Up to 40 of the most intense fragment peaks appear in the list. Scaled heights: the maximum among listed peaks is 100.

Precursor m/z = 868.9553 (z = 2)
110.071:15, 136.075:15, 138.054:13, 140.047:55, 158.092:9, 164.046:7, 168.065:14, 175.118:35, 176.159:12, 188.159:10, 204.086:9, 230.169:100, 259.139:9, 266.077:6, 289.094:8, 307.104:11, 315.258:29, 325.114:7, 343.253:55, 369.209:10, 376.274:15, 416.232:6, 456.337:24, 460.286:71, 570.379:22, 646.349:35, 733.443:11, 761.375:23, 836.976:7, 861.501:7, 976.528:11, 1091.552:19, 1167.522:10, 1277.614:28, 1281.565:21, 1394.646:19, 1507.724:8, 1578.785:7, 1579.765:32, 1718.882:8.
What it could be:
* (+229.16)-LINYQDDADLATR, probability 99%
Modifications: a TMT 6/10/11-plex tag on the N-terminus
Molecular formula: C72[13C]4H122N19[15N]O26
Precursor mass error: +1.0 ppm
Backbone bonds with an ion: 9 of 12
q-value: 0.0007
Source protein: Armadillo segment polarity protein (NEMVEDRAFT_v1g121854, A7SKL8)
Protein positions: 125-137
Peptide ends: one end was not made by the enzyme
Order not fixed by the main ion series: A8-D9, L10-T12
Fragment annotation: immonium Y = 136.075; y1-NH3+ = 158.092; y1+ = 175.118; cleaved tag = 230.169; y2-NH3+ = 259.139; a1+ = 315.258; b1+ = 343.253; b2+ = 456.337; y4+ = 460.286; b3+ = 570.379; y6+ = 646.349; b4+ = 733.443; y7+ = 761.375; b5+ = 861.501; b6+ = 976.528; b7+ = 1091.552; y10+ = 1167.522; b9+ = 1277.614; y11+ = 1281.565; y12+ = 1394.646

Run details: Source organism: Nematostella vectensis. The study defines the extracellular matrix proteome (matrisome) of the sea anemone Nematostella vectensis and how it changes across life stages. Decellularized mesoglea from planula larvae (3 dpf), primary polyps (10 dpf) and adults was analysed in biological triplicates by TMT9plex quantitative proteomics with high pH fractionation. Experimental condition: material: decellularized mesoglea (extracellular matrix). Protein digestion was performed with trypsin. Measured on Q Exactive.